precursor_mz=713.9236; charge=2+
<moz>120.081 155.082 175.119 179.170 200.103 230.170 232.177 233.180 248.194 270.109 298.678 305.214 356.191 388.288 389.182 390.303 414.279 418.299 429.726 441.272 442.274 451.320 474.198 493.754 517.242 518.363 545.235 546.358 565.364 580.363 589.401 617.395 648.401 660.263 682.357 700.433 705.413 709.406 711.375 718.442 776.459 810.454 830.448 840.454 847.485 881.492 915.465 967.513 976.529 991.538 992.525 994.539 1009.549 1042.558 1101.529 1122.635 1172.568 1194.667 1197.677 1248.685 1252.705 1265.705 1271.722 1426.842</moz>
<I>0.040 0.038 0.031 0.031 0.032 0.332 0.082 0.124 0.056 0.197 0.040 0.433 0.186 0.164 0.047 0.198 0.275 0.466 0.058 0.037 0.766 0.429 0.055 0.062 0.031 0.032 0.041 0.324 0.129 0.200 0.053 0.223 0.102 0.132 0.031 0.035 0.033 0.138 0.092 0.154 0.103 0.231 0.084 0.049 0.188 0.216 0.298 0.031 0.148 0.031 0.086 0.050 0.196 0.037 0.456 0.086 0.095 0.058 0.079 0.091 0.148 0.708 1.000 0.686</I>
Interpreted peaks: 451.320 y1; 580.363 y2; 709.406 y3; 810.454 y4; 881.492 y5; 1009.549 y6; 418.299 b1; 546.358 b2; 617.395 b3; 718.442 b4; 847.485 b5; 976.529 b6; 991.538 y6-H2O; 992.525 y6-NH3; 700.433 b4-H2O; 390.303 a1; 518.363 a2; 589.401 a3; 705.413 precursor-NH3++; 1426.842 precursor; 305.214 tag ion
Match: [TMTpro]-LQATEEK[TMTpro] - almost certain
Elemental formula: C50[13C]14H109N11[15N]4O20
Precursor mass error: +0.1 ppm
Share of listed intensity explained: 41%
Bond coverage: 6 of 6

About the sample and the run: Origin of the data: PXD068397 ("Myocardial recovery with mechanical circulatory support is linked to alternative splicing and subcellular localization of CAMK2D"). Sample from Homo sapiens. Digested with trypsin. Measurements were performed with Q Exactive HF-X as the instrument. Note that fragments of known charge are reported as if singly charged.